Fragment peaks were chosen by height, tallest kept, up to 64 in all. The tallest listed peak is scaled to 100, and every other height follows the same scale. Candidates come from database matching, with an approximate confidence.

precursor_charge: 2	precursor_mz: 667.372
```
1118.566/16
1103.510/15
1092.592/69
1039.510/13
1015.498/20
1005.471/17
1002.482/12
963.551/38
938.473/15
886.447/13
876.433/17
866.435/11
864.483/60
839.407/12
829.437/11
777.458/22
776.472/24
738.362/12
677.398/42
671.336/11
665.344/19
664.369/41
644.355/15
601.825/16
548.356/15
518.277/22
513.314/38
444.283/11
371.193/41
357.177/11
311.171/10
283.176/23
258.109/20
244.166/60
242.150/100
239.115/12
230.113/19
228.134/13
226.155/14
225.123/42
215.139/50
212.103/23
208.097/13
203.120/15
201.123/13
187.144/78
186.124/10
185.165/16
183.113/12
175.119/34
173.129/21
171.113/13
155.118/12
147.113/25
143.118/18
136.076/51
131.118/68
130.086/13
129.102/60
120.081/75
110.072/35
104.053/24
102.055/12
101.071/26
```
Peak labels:
m/z 101.071: imm(Q)
m/z 102.055: imm(E)
m/z 129.102: y1-H2O
m/z 130.086: y1-NH3
m/z 136.076: imm(Y)
m/z 147.113: y1
m/z 225.123: b2-NH3
m/z 226.155: y2-H2O
m/z 242.150: b2
m/z 244.166: y2
m/z 357.177: int(QEV)
m/z 371.193: b3
m/z 444.283: y4
m/z 601.825: y11-H2O²⁺
m/z 664.369: y6
m/z 777.458: y7
m/z 864.483: y8
m/z 963.551: y9
m/z 1092.592: y10
Peptide matches: {"LQEVSLGYSLPK": 0.99}
Mods: none
Calculated mass: 1332.7289 Da
Matched intensity: 42%
Measured neutral mass: 1332.729 Da
Order not fixed by the main ion series: L1-Q2, G7-Y8, S9-L10
Another precursor seems to contribute: IGFEGGQMPLQR, charge 2, m/z 666.84; its peaks: b2 171.113, y1 175.119, y4 513.314, y5 644.355, y7 829.437, y9 1015.498

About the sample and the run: This one is from Maribacter sp. MAR_2009_72. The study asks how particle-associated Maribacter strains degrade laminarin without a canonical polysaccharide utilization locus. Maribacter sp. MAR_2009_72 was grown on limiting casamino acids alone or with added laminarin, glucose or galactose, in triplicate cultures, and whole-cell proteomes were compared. Proteins were subjected to digestion with trypsin. Instrument: Q Exactive HF; fragmentation: HCD.